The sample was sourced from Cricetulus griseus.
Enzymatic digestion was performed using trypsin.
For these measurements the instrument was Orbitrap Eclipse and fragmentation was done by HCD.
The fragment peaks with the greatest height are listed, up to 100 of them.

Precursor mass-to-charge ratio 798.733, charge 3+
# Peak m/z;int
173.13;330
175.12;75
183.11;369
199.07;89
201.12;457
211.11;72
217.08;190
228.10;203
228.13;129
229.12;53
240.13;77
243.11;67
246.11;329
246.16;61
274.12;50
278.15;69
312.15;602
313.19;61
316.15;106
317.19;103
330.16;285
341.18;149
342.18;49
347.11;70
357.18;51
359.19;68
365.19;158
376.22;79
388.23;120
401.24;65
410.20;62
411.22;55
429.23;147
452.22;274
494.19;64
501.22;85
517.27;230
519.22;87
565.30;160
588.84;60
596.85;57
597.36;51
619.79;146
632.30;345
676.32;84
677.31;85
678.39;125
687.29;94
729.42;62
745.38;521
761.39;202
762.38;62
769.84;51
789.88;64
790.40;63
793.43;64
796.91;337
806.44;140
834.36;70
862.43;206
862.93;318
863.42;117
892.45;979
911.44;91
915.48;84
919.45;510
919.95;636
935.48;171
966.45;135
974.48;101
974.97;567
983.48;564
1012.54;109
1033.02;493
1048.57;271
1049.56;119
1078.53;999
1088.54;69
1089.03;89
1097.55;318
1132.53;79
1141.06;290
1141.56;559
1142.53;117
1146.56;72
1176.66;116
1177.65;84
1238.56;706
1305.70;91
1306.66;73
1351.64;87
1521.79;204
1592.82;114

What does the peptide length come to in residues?
21 amino acid residues.

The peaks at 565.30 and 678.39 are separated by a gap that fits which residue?
The spacing of 113.09 matches leucine or isoleucine (L/I), whose residue mass is 113.08.

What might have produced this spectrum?
* LSEVQNMASEEKLEQLLSSMK [0.99]

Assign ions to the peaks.
173.13 -> a(2), 183.11 -> b(2)-H2O, 199.07 -> int. SE-H2O, 201.12 -> b(2), 211.11 -> int. EV-H2O, 217.08 -> int. SE, 228.13 -> int. VQ, 229.12 -> int. EV, 243.11 -> int. QN, 278.15 -> y(2), 312.15 -> b(3)-H2O, 316.15 -> int. SEV, 330.16 -> b(3), 342.18 -> int. VQN, 357.18 -> int. EVQ, 365.19 -> y(3), 401.24 -> a(4), 411.22 -> b(4)-H2O, 429.23 -> b(4), 452.22 -> y(4), 565.30 -> y(5), 588.84 -> y(10)(2+), 678.39 -> y(6), 761.39 -> y(13)(2+), 796.91 -> y(14)(2+), 806.44 -> y(7), 862.43 -> y(15)(2+), 862.93 -> y(15)(2+) 13C, 919.45 -> y(16)(2+), 919.95 -> y(16)(2+) 13C, 935.48 -> y(8), 974.48 -> y(17)-H2O(2+), 974.97 -> y(17)-NH3(2+), 983.48 -> y(17)(2+), 1033.02 -> y(18)(2+), 1048.57 -> y(9), 1088.54 -> y(19)-H2O(2+), 1089.03 -> y(19)-NH3(2+), 1097.55 -> y(19)(2+), 1132.53 -> y(20)-NH3(2+), 1141.06 -> y(20)(2+), 1141.56 -> y(20)(2+) 13C, 1176.66 -> y(10), 1305.70 -> y(11), 1521.79 -> y(13), 1592.82 -> y(14)

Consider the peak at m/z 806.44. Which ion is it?
Assignment for m/z 806.44: y(7), i.e. the last 7 residues (QLLSSMK), charge 1+.

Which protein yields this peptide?
Isocitrate dehydrogenase [NAD] subunit, mitochondrial (Idh3b, G3H450), residues 85 to 105.

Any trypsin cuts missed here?
1; cleavage was missed after K12.

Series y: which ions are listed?
y2, y3, y4, y5, y6, y7, y8, y9, y10, y11, y13, y14, y15, y16, y17, y18, y19 and y20.